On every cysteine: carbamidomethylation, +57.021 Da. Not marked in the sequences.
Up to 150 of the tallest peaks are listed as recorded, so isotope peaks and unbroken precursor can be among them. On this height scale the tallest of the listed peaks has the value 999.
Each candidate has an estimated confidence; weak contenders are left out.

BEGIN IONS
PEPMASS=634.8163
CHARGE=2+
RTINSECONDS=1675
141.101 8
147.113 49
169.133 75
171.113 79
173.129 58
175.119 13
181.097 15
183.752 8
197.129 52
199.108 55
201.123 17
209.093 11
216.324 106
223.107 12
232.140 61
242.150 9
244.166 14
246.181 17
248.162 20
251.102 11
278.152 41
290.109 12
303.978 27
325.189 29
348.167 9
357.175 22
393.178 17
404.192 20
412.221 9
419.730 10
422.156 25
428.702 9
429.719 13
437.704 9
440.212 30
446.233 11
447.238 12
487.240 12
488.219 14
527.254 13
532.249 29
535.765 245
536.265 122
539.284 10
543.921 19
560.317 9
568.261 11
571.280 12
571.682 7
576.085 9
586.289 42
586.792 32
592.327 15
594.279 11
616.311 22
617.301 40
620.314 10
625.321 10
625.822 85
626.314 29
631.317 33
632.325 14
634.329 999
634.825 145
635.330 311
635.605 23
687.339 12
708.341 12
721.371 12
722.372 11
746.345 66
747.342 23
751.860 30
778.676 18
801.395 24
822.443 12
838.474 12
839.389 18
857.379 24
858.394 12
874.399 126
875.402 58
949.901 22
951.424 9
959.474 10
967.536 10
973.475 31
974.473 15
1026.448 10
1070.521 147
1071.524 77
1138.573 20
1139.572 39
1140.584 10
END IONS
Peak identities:
m/z 175.119: y1+
m/z 232.140: y2+
m/z 404.192: y4+
m/z 532.249: y5+
m/z 631.317: y6+
m/z 746.345: y7+
m/z 874.399: y8+
m/z 437.704: y8++
m/z 973.475: y9+
m/z 487.240: y9++
m/z 1070.521: y10+
m/z 535.765: y10++
m/z 586.289: y11++
m/z 199.108: b2+
m/z 857.379: y8-NH3+
m/z 428.702: y8-H2O++
m/z 527.254: y10-NH3++
m/z 181.097: b2-H2O+
m/z 278.152: b3-H2O+
m/z 171.113: a2+
m/z 169.133: internal PV-CO
m/z 197.129: internal PV
m/z 325.189: internal PVQ
m/z 440.212: internal PVQD
m/z 539.284: internal PVQDV
m/z 536.265: y10++ 13C
m/z 586.792: y11++ 13C
m/z 632.325: y6+ 13C
m/z 747.342: y7+ 13C
m/z 875.402: y8+ 13C
m/z 974.473: y9+ 13C
m/z 1071.524: y10+ 13C
What it could be: {"PTPVQDVQGDGR": 0.99}
Mods: none | Molecular formula: C52H85N17O20 | Backbone bonds with an ion: 10 of 11 | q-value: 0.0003 | Source protein: Platelet-activating factor acetylhydrolase IB subunit alpha1 (PAFAH1B3, Q29460) | Position in protein: 11-22 | Protein's organism: Bos taurus | Measured neutral mass: 1267.618 Da

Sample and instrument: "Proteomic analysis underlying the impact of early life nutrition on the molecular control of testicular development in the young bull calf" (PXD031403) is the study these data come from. Sampled organism(s): Bos taurus. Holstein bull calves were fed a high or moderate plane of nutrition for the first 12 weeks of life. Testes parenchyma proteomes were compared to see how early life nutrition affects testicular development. The sample: material: testes parenchyma. Cleaved with trypsin. Measured on Q Exactive (HCD).